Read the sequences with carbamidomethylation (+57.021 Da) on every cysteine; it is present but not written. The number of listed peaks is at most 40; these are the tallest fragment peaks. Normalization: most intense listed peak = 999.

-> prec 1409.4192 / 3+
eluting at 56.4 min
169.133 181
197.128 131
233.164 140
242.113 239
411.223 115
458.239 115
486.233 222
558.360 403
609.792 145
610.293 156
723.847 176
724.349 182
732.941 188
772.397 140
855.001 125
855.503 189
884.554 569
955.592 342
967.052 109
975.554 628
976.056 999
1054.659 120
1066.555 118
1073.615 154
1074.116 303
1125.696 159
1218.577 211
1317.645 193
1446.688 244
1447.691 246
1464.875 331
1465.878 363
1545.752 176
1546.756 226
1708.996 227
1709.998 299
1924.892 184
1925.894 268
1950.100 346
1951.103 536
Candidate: FLPREEGPYEVEVTYDGVPVPGSPFPLEAVAPTKPSKVK, probable
Mods: none; Chemical formula: C197H301N45O58; Calculated mass: 4225.1987 Da; Error: +8.8 ppm; Intensity explained: 97%; Organism: Homo sapiens; Residues whose order the peaks leave open: F1-E6, G7-E10, T14-D16, G17-V18, P19-V20, P21-S23, P24-F25, P26-E28, P32-K34, P35-K39
Peak identities:
976.056	y19²⁺ M+1
975.554	y19²⁺
884.554	y8
1951.103	y19 M+1
558.360	y5
1465.878	y14 M+1
1950.100	y19
955.592	y9
1464.875	y14
1074.116	y21²⁺ M+1
1709.998	y16 M+1
1925.894	b16 M+1
1447.691	b12 M+1
1446.688	b12
242.113	int PGS
1708.996	y16
1546.756	b13 M+1
486.233	int PGSPF
1218.577	b10
1317.645	b11
855.503	y16²⁺ M+1
732.941	y14²⁺
1924.892	b16
724.349	b12²⁺ M+1
169.133	int VP-CO
1545.752	b13
723.847	b12²⁺
1125.696	y11
610.293	b10²⁺ M+1
1073.615	y21²⁺
609.792	b10²⁺
772.397	b6
233.164	a2
197.128	int VP
855.001	y16²⁺
1054.659	y10
411.223	int PLEA

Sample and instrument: The sample comes from Homo sapiens. Conditions of this sample: clinical group: histologically normal; time: fetal; material: heart; extract: basic reversed-phase peptide fractionation; method: basic reversed-phase fractionation, LTQ Orbitrap Elite; fraction: 23. The proteins were cleaved with trypsin. The fragmentation method was HCD.